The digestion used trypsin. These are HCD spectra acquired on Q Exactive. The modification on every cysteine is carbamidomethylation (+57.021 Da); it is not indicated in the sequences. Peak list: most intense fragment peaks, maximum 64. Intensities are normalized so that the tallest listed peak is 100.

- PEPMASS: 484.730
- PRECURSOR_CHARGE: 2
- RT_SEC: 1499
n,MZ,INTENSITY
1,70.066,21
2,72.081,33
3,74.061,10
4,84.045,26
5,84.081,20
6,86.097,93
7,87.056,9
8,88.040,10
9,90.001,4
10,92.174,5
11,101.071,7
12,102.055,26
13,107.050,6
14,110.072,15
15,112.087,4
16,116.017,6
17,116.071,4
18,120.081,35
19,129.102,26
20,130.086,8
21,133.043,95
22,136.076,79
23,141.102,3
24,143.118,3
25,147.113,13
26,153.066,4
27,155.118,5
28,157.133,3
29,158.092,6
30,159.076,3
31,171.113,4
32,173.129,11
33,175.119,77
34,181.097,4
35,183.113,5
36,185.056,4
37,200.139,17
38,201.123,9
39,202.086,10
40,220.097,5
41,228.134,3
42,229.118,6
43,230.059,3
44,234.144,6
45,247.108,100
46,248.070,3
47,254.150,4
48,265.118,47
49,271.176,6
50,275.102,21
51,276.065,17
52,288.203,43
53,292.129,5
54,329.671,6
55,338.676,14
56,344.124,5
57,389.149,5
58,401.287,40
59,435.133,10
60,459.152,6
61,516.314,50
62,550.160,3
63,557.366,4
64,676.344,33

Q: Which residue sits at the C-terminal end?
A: R = arginine.

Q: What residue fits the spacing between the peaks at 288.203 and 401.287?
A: Between the peaks lies a gap of 113.084, matching leucine or isoleucine (L/I), for which the residue mass is 113.084.

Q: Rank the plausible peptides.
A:
1) EYCDLLR (very strong)

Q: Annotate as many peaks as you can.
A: 175.119 -> y1, 288.203 -> y2, 401.287 -> y3, 516.314 -> y4, 676.344 -> y5, 338.676 -> y5 2+, 158.092 -> y1-NH3, 271.176 -> y2-NH3, 329.671 -> y5-H2O 2+, 275.102 -> b2-H2O, 435.133 -> b3-H2O, 550.160 -> b4-H2O, 102.055 -> a1, 265.118 -> a2, 201.123 -> int DL-CO, 229.118 -> int DL, 248.070 -> int CD-CO, 276.065 -> int CD, 389.149 -> int CDL, 84.045 -> immonium E-H2O, 86.097 -> immonium L/I, 88.040 -> immonium D, 112.087 -> immonium R-NH3, 133.043 -> immonium C(cam), 136.076 -> immonium Y